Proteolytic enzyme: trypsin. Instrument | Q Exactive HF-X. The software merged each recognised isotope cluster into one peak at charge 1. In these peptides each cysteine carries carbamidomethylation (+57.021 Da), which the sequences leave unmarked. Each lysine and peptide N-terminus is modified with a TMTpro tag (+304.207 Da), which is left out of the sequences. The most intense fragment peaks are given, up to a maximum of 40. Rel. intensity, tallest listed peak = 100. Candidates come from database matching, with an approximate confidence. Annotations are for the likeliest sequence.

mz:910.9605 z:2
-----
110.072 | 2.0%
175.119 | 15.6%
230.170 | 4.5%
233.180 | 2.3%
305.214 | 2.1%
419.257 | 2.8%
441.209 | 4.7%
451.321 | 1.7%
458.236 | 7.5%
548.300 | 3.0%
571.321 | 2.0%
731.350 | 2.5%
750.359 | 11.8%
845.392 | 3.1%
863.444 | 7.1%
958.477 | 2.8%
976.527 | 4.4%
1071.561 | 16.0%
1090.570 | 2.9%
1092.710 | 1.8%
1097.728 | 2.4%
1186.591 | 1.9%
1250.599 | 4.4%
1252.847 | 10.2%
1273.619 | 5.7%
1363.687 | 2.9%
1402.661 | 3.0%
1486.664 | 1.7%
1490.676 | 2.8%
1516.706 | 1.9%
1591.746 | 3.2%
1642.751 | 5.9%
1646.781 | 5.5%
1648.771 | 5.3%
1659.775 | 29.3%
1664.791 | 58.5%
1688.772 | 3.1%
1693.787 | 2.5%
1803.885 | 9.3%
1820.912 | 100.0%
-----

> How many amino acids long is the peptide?
13 residues.

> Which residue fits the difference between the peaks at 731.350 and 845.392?
The difference is 114.042, which corresponds to asparagine (N), residue mass 114.043.

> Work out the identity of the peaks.
y(1) = 175.12, intact tag = 305.21, b(1) = 419.26, y(4)-NH3 = 441.21, y(4) = 458.24, b(2) = 548.30, y(5) = 571.32, y(6) = 731.35, b(4) = 750.36, y(7) = 845.39, b(5) = 863.44, y(8) = 958.48, b(6) = 976.53, y(9) = 1071.56, b(7) = 1090.57, y(10) = 1186.59, b(8) = 1250.60, y(11) = 1273.62, b(9) = 1363.69, y(12) = 1402.66, precursor = 1820.91

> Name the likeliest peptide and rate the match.
NESDILNCLPADR - 99%

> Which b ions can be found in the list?
b1, b2, b4, b5, b6, b7, b8 and b9.

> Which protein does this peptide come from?
A-kinase anchor protein 12 isoform X1 (AKAP12, A0A9F3QTQ0), residues 1593 to 1605.

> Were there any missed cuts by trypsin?
No.

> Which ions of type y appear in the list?
y1, y4, y5, y6, y7, y8, y9, y10, y11 and y12.